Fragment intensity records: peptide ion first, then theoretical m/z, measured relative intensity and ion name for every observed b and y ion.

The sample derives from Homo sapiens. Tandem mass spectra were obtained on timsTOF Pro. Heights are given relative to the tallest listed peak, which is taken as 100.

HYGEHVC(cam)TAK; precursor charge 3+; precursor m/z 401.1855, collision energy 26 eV
218.150: I = 13 (y2)
301.130: I = 100 (b2)
312.630: I = 94 (b5 2+)
319.198: I = 23 (y3)
358.181: I = 85 (y6 2+)
451.213: I = 28 (y8 2+)
479.228: I = 35 (y4)
487.194: I = 94 (b4)
578.297: I = 90 (y5)
624.253: I = 77 (b5)
901.420: I = 22 (y8)

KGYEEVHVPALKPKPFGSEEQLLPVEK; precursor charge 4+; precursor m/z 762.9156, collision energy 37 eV
276.155: I = 41 (y2)
375.224: I = 24 (y3)
422.203: I = 100 (b7 2+)
471.738: I = 74 (b8 2+)
472.277: I = 75 (y4)
585.361: I = 24 (y5)
586.314: I = 21 (y10 2+)
607.272: I = 35 (b5)
612.325: I = 22 (b11 2+)
688.359: I = 21 (y12 2+)
698.445: I = 31 (y6)
706.341: I = 61 (b6)
736.885: I = 23 (y13 2+)
788.946: I = 38 (b14 2+)
826.503: I = 6 (y7)
843.400: I = 27 (b7)
849.459: I = 26 (y15 2+)
913.507: I = 15 (y16 2+)
942.468: I = 31 (b8)
955.546: I = 13 (y8)
1005.567: I = 45 (y18 2+)
1047.555: I = 33 (b19 2+)
1054.094: I = 41 (y19 2+)
1084.589: I = 17 (y9)
1103.628: I = 7 (y20 2+)
1112.076: I = 23 (b20 2+)
1171.620: I = 5 (y10)
1223.642: I = 22 (b11)
1228.642: I = 7 (y11)
1232.647: I = 33 (b22 2+)
1289.189: I = 13 (b23 2+)

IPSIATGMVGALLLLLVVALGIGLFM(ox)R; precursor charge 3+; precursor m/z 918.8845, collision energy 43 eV
298.176: I = 80 (b3)
322.154: I = 47 (y2)
405.221: I = 30 (y7 2+)
411.260: I = 100 (b4)
461.763: I = 9 (y8 2+)
482.297: I = 40 (b5)
582.307: I = 56 (y4)
583.345: I = 10 (b6)
639.328: I = 71 (y5)
752.412: I = 53 (y6)
771.407: I = 9 (b8)
809.434: I = 89 (y7)
870.475: I = 39 (b9)
922.518: I = 11 (y8)
927.497: I = 73 (b10)
993.555: I = 19 (y9)
998.534: I = 45 (b11)
1092.623: I = 18 (y10)
1111.618: I = 9 (b12)

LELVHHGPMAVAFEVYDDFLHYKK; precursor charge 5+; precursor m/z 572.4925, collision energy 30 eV
243.134: I = 24 (b2)
275.208: I = 31 (y2)
356.218: I = 36 (b3)
393.716: I = 30 (b7 2+)
418.245: I = 28 (y6 2+)
438.271: I = 18 (y3)
442.243: I = 42 (b8 2+)
475.758: I = 19 (y7 2+)
507.763: I = 58 (b9 2+)
533.272: I = 15 (y8 2+)
543.282: I = 88 (b10 2+)
575.330: I = 66 (y4)
592.345: I = 30 (b5)
592.816: I = 26 (b11 2+)
614.803: I = 100 (y9 2+)
628.334: I = 56 (b12 2+)
664.338: I = 17 (y10 2+)
688.414: I = 21 (y5)
701.869: I = 19 (b13 2+)
729.404: I = 12 (b6)
766.390: I = 22 (b14 2+)
786.426: I = 13 (b7)
802.393: I = 32 (y12 2+)
835.482: I = 6 (y6)
950.509: I = 20 (y7)
1065.522: I = 14 (y18 2+)
1065.536: I = 28 (y8)
1085.556: I = 23 (b10)
1202.581: I = 21 (y20 2+)
1228.600: I = 10 (y9)

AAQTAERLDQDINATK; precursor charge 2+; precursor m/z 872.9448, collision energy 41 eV
248.160: I = 41 (y2)
271.140: I = 70 (b3)
319.198: I = 12 (y3)
372.188: I = 45 (b4)
433.241: I = 100 (y4)
443.225: I = 68 (b5)
546.325: I = 32 (y5)
661.352: I = 34 (y6)
728.369: I = 14 (b7)
789.410: I = 23 (y7)
841.453: I = 11 (b8)
956.480: I = 73 (b9)
1084.538: I = 26 (b10)
1199.565: I = 43 (b11)
1312.649: I = 13 (b12)
1426.692: I = 29 (b13)

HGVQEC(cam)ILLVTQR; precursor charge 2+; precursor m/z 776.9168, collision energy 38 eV
294.156: I = 100 (b3)
303.178: I = 35 (y2)
404.225: I = 55 (y3)
422.215: I = 57 (b4)
503.294: I = 73 (y4)
551.257: I = 45 (b5)
616.378: I = 76 (y5)
711.288: I = 35 (b6)
729.462: I = 44 (y6)
824.372: I = 9 (b7)
842.546: I = 12 (y7)
937.456: I = 9 (b8)
1002.576: I = 19 (y8)
1050.540: I = 22 (b9)
1131.619: I = 42 (y9)
1259.678: I = 12 (y10)
1358.746: I = 47 (y11)
1415.767: I = 32 (y12)

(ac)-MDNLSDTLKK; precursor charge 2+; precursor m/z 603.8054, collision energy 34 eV
275.208: I = 33 (y2)
289.085: I = 34 (b2)
403.128: I = 35 (b3)
489.340: I = 22 (y4)
516.212: I = 28 (b4)
603.244: I = 33 (b5)
604.366: I = 36 (y5)
691.398: I = 100 (y6)
804.483: I = 22 (y7)
918.525: I = 12 (y8)
1033.552: I = 12 (y9)

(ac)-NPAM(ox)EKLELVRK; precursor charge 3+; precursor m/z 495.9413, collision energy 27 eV
303.214: I = 23 (y2)
322.708: I = 21 (y5 2+)
443.298: I = 33 (y7 2+)
472.186: I = 63 (b4)
507.819: I = 20 (y8 2+)
592.305: I = 35 (b10 2+)
601.229: I = 66 (b5)
644.409: I = 100 (y5)
885.588: I = 24 (y7)
1014.631: I = 4 (y8)